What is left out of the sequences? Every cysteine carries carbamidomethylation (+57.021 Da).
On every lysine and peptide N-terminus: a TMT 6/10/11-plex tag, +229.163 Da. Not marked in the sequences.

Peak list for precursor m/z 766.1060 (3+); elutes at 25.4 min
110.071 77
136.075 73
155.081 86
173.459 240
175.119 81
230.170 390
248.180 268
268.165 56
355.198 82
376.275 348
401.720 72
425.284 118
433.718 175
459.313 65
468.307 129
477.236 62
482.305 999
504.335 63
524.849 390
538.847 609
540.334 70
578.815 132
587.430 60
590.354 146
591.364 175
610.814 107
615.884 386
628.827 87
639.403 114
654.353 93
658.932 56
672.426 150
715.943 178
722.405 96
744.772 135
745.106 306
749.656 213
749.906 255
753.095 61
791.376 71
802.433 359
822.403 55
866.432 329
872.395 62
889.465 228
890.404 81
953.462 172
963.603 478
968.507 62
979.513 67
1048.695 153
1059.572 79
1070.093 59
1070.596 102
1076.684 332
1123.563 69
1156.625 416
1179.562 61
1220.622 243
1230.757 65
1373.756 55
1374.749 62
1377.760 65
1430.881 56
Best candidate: KVYNIPGISPDMM[Oxidation]K
Confidence: 55%
Alternatives: KVYNIPGISPDM[Oxidation]MK (confidence 45%)
Organism: Homo sapiens
Measured neutral mass: 2295.296 Da
Peak assignments (top candidate): 136.075 -> Y immonium; 155.081 -> internal PG; 230.170 -> whole tag; 268.165 -> internal IPG; 355.198 -> internal PGIS; 376.275 -> y1; 401.720 -> y5-CH4SO++; 425.284 -> b3++; 433.718 -> y5++; 459.313 -> y2-CH4SO; 477.236 -> y6++; 482.305 -> b4++; 538.847 -> b5++; 578.815 -> y9-CH4SO++; 587.430 -> b1; 590.354 -> y3-CH4SO; 610.814 -> y9++; 615.884 -> b7++; 654.353 -> y3; 672.426 -> b8++; 715.943 -> b9++; 744.772 -> p-CH4SO+++; 745.106 -> p-CH4SO+++ 13C; 802.433 -> y5-CH4SO; 866.432 -> y5; 889.465 -> y6-CH4SO; 953.462 -> y6; 963.603 -> b4; 1048.695 -> a5; 1059.572 -> y8-CH4SO; 1076.684 -> b5; 1123.563 -> y8; 1156.625 -> y9-CH4SO; 1220.622 -> y9; 1230.757 -> b7; 1430.881 -> b9

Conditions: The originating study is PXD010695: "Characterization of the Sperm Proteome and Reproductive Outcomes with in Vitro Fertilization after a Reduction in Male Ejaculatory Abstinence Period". Organism: Homo sapiens. Sample details: material: sperm from semen; clinical group: normal. Enzyme: trypsin. Precursors were fragmented using HCD; instrument: Orbitrap Fusion.